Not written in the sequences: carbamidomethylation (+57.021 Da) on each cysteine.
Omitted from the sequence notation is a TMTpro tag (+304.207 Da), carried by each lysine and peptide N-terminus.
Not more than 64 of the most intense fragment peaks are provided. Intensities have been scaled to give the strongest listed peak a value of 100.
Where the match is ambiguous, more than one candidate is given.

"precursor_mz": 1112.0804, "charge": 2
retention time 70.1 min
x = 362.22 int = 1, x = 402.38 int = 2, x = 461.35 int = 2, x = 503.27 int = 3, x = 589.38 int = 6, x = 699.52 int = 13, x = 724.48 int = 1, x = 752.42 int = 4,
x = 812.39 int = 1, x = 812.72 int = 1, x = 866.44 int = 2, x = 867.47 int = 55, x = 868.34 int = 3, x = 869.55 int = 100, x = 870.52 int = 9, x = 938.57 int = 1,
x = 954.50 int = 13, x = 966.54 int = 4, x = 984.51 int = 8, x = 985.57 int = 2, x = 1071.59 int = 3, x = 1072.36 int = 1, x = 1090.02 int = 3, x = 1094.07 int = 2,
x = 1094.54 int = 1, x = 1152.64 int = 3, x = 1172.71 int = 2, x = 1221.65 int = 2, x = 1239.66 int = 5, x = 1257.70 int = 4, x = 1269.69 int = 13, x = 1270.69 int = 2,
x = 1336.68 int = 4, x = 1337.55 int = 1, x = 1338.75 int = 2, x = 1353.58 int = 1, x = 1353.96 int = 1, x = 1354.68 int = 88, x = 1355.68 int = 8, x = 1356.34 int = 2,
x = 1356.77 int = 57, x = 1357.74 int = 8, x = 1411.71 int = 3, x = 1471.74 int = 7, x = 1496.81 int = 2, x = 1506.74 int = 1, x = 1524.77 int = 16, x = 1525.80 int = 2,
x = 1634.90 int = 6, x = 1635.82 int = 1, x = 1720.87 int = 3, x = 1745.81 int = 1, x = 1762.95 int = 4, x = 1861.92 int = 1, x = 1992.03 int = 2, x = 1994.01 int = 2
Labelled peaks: {"y5": 503.27, "y7 +PV": 699.52, "y9 +GL": 869.55, "y10 +D": 984.51, "y11 +S": 1071.59, "y13 +PT": 1269.69, "y14 +S": 1356.77, "y15 +D": 1471.74, "y16 +Y": 1634.90, "y17 +Q": 1762.95, "b1 +G": 362.22, "b2 +V": 461.35, "b3 +Q": 589.38, "b4 +Y": 752.42, "b5 +D": 867.47, "b6 +S": 954.50, "b8 +PT": 1152.64, "b9 +S": 1239.66, "b10 +D": 1354.68, "b11 +G": 1411.71, "b12 +L": 1524.77, "b14 +PV": 1720.87, "b17 +TGI": 1992.03, "y10-H2O": 966.54, "y14-H2O": 1338.75, "b9-H2O": 1221.65, "b10-H2O": 1336.68, "b12-H2O": 1506.74, "b5 M+1": 868.34, "y9 M+1": 870.52, "y10 M+1": 985.57, "y13 M+1": 1270.69, "b10 M+1": 1355.68, "y14 M+1": 1357.74, "b12 M+1": 1525.80, "y16 M+1": 1635.82}
Assignment: GVQYDSPTSDGLPVTGIGR, probability 0.99
Matched intensity: 93%; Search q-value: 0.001; Protein's organism: Streptomyces formicae; Order taken from the database: P7-T8, P13-V14, T15-I17, G18-R19

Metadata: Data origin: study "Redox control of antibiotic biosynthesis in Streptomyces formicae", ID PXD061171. Sample: Streptomyces formicae. Sample details: material: whole-cell biomass; medium: SFM agar; time: 5 days growth. Digest: trypsin. MS/MS on Orbitrap Eclipse, fragmentation by CID. Low-resolution MS/MS; allow 0.5 m/z on fragment masses.